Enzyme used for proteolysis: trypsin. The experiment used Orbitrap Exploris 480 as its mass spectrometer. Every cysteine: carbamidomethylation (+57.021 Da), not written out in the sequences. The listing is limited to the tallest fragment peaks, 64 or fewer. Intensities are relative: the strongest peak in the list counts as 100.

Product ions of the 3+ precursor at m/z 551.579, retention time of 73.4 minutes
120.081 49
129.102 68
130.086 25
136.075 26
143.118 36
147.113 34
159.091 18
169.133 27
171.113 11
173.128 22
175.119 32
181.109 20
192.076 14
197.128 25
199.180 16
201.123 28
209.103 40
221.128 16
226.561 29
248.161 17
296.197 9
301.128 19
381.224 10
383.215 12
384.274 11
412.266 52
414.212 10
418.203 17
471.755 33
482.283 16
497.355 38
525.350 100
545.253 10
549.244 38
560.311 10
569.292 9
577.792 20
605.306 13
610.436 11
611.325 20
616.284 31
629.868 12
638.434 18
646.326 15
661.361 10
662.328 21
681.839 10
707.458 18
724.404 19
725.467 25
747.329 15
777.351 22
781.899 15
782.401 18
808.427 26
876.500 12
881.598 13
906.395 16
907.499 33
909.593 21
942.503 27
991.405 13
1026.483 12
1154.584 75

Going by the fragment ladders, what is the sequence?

With a charge of 3+, the precursor at m/z 551.579 amounts to 1651.715 Da as a neutral molecule.

y series (read from the C-terminus; start 19.018, water plus a proton):
y1 175.119: +156.101 = R
y3 418.203: +243.084 = tentatively D + Q, or E + N, or G + W, order unknown
y4 549.244: +131.041 = M
y5 662.328: +113.084 = L/I
y6 777.351: +115.023 = D
y7 906.395: +129.044 = E
Going from the last y ion to the whole peptide (MH+): 746.33 = a gap that this step does not resolve

The b series is read from the N-terminus and starts from a proton (1.007):
b2 301.128: +300.121 = tentatively H + Y, or N + W, order unknown
b3 414.212: +113.084 = L/I
b4 545.253: +131.041 = M
b5 616.284: +71.031 = A
b6 747.329: +131.045 = M
b8 991.405: +244.076 = tentatively D + E, or M(+15.99) + P, order unknown

Sequence with mass gaps: {300.121}LMAMEDLM{243.084}R. L stands for leucine or isoleucine, which have the same mass.

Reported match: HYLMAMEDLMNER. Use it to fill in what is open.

300.121 = HY (calculated 300.122)
243.084 = NE (calculated 243.086)
Its calculated mass is 1651.716 Da, and the precursor gives 1651.715.

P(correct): 0.99
Ions assigned:
549.244	y(4)
175.119	y(1)
616.284	b(5)
136.075	immonium Y
777.351	y(6)
662.328	y(5)
301.128	b(2)
418.203	y(3)
906.395	y(7)
747.329	b(6)
991.405	b(8)
545.253	b(4)
414.212	b(3)